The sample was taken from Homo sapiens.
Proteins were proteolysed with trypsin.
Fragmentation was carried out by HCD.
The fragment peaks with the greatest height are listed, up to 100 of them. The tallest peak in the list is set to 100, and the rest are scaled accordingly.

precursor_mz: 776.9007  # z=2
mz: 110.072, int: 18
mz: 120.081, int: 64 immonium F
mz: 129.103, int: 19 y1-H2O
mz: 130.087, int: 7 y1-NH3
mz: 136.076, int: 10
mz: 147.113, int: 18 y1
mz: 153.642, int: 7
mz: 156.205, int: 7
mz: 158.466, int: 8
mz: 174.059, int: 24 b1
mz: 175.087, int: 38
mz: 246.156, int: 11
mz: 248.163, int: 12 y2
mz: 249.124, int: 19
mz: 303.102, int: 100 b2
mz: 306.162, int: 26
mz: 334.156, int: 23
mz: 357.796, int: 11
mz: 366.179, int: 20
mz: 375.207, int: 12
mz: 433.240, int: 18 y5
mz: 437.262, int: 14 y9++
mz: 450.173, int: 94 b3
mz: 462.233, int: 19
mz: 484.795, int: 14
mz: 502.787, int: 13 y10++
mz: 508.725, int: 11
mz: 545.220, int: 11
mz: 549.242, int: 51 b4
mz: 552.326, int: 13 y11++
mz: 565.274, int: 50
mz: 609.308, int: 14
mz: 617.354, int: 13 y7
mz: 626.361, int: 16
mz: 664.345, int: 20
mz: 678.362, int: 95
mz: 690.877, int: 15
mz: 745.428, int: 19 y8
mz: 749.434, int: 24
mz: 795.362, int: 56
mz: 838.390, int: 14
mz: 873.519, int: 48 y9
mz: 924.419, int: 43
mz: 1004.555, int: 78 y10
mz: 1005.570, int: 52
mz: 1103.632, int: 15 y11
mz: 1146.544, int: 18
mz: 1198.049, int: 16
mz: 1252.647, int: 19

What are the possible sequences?
1) (+42.01)-MEFVMKQALGGATK | almost certain

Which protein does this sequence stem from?
Complexin-1 (CPLX1, O14810), residues 1 to 14.

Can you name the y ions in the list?
y1, y2, y5, y7, y8, y9, y10 and y11.

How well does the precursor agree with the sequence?
That is an error of +5.1 ppm, since the calculated m/z is 776.8967.